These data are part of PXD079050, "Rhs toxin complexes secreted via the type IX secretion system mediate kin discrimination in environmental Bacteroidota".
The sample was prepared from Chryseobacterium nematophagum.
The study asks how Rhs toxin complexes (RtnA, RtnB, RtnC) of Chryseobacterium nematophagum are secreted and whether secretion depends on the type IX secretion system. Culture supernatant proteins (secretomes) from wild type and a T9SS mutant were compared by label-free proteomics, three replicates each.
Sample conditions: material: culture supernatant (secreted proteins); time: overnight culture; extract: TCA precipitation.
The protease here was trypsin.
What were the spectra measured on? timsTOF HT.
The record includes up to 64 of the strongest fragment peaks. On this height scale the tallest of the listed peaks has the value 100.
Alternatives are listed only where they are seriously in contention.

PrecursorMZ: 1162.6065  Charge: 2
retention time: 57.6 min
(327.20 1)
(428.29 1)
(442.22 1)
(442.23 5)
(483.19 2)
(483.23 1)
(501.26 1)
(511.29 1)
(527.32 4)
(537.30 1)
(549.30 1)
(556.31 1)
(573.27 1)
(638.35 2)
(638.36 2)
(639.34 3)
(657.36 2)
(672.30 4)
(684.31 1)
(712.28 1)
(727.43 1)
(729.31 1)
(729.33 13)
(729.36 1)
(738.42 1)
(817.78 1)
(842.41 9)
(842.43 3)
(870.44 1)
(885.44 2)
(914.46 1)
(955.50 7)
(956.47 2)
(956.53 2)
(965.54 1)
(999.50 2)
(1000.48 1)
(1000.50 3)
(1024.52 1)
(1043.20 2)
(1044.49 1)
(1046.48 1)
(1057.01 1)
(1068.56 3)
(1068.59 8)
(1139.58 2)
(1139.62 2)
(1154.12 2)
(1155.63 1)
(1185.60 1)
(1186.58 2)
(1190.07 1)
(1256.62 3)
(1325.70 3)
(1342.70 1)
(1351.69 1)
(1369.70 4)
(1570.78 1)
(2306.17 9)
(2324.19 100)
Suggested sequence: VLNDITVDEWAIIIGGDSHTR
How sure: 0.99
Mods: none
Formula: C102H162N28O34
Monoisotopic mass: 2323.1808 Da
Mass error: +7.6 ppm
Intensity explained: 71%
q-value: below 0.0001
Interpreted peaks: b3 at 327.20, b4 at 442.23, y4-NH3 at 483.23, b5-H2O at 537.30, b6-H2O at 638.35, b6-NH3 at 639.34, y6 at 672.30, y7 at 729.33, y8 at 842.41, y16(2+) at 885.44, y9 at 955.50, b9 at 999.50, y10 at 1068.59, y11 at 1139.62, b10 at 1185.60, b11 at 1256.62, y12 at 1325.70, b12-H2O at 1351.69, b12 at 1369.70, precursor at 2324.19